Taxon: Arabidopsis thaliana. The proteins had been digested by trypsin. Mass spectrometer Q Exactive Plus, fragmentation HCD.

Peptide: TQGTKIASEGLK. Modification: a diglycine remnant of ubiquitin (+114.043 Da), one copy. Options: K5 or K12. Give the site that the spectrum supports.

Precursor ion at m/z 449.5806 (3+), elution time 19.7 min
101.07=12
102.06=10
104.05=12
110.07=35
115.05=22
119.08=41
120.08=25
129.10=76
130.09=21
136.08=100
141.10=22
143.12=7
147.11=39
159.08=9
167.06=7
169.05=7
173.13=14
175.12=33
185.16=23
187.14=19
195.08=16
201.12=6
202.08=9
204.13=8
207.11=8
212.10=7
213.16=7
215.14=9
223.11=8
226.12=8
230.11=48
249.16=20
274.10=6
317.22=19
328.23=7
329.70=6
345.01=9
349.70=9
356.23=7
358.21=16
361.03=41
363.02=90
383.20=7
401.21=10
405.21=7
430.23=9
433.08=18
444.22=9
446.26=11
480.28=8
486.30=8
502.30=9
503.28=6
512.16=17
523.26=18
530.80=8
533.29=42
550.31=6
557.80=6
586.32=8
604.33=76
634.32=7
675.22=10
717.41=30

TQGTK(gg)IASEGLK, with K5 as the site. Ion(s) y1 at 147.11, y5 at 533.29 and y6 at 604.33: match for K5, no match for K12.

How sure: confident
Peaks accounted for: y6 = 604.33; y1-H2O = 129.10; b2 = 230.11; y5 = 533.29; y1 = 147.11; y7 = 717.41; y1-NH3 = 130.09; y3 = 317.22; Q immonium = 101.07; y4 = 446.26; E immonium = 102.06; int GTK(gg) = 401.21; y9(2+) = 530.80; y6-H2O = 586.32; y8(2+) = 480.28; int GTK(gg)-H2O = 383.20; b2-H2O = 212.10; int SEG = 274.10; y10-H2O(2+) = 550.31